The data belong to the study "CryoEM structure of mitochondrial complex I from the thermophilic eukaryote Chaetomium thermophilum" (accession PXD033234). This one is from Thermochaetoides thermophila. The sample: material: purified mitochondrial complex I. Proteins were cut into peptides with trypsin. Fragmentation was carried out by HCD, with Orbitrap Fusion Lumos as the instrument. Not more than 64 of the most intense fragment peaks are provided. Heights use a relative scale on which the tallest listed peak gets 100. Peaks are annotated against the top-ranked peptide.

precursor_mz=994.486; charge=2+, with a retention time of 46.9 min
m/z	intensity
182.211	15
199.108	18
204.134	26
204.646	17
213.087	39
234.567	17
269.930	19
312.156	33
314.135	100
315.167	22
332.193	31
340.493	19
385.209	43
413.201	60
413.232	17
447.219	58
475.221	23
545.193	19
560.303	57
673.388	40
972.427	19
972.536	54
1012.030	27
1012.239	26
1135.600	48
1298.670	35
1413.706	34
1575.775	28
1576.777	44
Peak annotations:
204.134	y2 +GK
332.193	y3 +Q
447.219	y4 +D
560.303	y5 +L
673.388	y6 +L
972.536	y9 +GEL
1135.600	y10 +Y
1298.670	y11 +Y
1575.775	y13 +YN
199.108	b2 +TP
314.135	b3 +D
413.201	b4 +V
315.167	y3-17
385.209	a4
213.087	internal-PD
312.156	internal-PDV
475.221	internal-PDVY
1576.777	y13 13C
Interpretation: TPDVYNYYGELLLDQGK
P(correct): 99%
Formula: C91H134N20O30
Theoretical neutral mass: 1986.9575 Da
Explained intensity: 77%
Backbone bonds with an ion: 11 of 16
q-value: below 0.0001
From protein: Mitochondrial import receptor subunit-like protein (CTHT_0062880, G0SE88)
Position in protein: 470-486
Species: Chaetomium thermophilum
Measured neutral mass: 1986.957 Da